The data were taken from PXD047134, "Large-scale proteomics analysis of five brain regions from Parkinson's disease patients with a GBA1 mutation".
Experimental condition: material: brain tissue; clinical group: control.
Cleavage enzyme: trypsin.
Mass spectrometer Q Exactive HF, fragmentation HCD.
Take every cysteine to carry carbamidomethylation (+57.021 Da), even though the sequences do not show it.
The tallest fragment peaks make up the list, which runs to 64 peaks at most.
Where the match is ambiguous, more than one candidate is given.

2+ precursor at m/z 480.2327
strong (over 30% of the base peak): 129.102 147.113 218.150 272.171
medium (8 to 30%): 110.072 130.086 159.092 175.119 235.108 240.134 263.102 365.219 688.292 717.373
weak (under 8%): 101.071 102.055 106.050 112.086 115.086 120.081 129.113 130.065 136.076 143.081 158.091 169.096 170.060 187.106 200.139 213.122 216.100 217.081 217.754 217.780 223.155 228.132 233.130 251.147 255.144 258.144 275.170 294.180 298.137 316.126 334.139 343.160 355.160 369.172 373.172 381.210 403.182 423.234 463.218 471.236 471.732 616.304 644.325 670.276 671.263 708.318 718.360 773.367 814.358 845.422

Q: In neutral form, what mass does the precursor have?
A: Using (m/z − 1.00728) × 2, the mass is 958.451 Da.

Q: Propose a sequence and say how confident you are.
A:
* WEEKDPR | probable

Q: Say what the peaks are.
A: 175.119 -> y1, 272.171 -> y2, 258.144 -> y4^2, 644.325 -> y5, 773.367 -> y6, 316.126 -> b2, 688.292 -> b5, 158.091 -> y1-17, 255.144 -> y2-17, 670.276 -> b5-18, 671.263 -> b5-17, 471.236 -> precursor-18^2, 355.160 -> int. EKD-18, 373.172 -> int. EKD, 102.055 -> imm. E, 112.086 -> imm. R-17, 129.113 -> imm. R, 159.092 -> imm. W

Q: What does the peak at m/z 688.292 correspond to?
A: m/z 688.292: b5, the first 5 residues (WEEKD), charge 1+.

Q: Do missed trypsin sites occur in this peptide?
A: 1: after K4.